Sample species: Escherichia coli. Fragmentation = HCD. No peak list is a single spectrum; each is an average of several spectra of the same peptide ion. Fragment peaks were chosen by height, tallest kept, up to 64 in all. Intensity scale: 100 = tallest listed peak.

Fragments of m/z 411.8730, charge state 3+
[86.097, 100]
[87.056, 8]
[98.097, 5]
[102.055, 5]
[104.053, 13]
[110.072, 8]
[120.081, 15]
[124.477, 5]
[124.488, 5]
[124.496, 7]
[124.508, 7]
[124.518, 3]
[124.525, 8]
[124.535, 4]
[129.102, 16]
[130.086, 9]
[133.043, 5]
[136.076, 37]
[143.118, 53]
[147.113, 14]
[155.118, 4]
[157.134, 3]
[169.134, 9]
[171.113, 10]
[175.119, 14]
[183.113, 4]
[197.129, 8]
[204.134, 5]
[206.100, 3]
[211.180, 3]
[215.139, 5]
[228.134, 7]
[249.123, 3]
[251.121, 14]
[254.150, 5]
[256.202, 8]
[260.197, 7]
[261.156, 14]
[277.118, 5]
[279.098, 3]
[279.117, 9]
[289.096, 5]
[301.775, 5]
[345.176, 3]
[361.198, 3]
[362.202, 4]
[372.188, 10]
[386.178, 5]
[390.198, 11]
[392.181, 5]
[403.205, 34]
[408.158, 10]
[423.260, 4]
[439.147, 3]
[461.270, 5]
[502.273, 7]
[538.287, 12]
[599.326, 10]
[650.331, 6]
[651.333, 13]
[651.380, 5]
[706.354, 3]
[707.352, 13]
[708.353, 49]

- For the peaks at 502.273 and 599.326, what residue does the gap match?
  Measured gap 97.053 versus residue mass 97.053: a match to proline (P).

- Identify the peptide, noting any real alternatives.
  MFEINPVNNR (prob. 0.99)

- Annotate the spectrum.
  86.10 = imm(L/I), 403.21 = y(3), 120.08 = imm(F), 251.12 = a(2), 175.12 = y(1), 104.05 = imm(M), 390.20 = int. FEI, 408.16 = b(3), 372.19 = int. FEI-H2O, 599.33 = y(5), 279.12 = b(2), 87.06 = imm(N), 502.27 = y(4), 102.06 = imm(E), 386.18 = y(3)-NH3

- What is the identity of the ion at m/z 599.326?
  m/z 599.326 represents y(5), namely the last 5 residues (PVNNR), charge 1+.

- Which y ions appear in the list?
  y1, y3, y4 and y5.